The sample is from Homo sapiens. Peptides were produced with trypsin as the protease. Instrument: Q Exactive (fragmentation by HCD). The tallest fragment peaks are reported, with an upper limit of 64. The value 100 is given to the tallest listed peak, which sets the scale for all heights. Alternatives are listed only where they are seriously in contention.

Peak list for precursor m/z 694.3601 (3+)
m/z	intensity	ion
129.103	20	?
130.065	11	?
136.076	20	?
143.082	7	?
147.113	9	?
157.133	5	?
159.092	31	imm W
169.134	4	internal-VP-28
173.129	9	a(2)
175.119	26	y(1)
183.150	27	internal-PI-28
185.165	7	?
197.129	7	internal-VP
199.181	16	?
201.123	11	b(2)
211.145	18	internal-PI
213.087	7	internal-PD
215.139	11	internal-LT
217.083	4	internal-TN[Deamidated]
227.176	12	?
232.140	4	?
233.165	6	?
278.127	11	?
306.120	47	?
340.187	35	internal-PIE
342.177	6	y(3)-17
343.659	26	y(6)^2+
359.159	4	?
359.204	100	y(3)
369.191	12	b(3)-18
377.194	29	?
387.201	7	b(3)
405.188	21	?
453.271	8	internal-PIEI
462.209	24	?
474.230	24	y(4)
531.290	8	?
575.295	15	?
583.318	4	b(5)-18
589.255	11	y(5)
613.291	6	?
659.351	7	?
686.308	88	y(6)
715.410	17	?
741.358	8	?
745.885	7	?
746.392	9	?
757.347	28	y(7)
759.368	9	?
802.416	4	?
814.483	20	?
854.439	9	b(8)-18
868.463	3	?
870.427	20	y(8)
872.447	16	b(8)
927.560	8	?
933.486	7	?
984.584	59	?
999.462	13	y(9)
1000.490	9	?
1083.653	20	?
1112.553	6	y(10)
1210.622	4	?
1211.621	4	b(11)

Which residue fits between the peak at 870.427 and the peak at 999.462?
Peak-to-peak difference 129.035; matches glutamate (E), residue mass 129.043.

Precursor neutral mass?
The neutral mass is 2080.058 Da, from (m/z − 1.00728) × 3.

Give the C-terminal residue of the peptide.
Arginine [R].

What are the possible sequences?
- ISWLTN[Deamidated]GVPIEIAPDDPSR | strong

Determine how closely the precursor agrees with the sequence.
Calc. m/z 694.3565, error +5.2 ppm.